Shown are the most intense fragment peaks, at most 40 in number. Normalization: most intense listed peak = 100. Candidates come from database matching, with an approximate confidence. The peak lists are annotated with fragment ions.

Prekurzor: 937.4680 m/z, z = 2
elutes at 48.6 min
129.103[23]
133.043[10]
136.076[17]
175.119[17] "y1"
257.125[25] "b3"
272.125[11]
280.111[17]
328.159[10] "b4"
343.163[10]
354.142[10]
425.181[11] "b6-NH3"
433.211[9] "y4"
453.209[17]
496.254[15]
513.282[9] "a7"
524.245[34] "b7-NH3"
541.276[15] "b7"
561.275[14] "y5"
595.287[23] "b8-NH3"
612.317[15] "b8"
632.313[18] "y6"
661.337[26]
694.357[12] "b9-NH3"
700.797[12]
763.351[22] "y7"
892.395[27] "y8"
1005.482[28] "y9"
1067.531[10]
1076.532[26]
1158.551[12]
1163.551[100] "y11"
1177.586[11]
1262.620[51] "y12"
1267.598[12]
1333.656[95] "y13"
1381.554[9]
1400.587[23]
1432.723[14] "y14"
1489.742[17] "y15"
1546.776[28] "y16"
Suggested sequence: AANAGGVAVSALEMAQNSGR (90%)
Modifications: none; Elemental formula: C75H128N26O28S; Error: +5.5 ppm; Bonds covered: 14 of 19; Neutral mass: 1872.921 Da

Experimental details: Proteolysis: trypsin.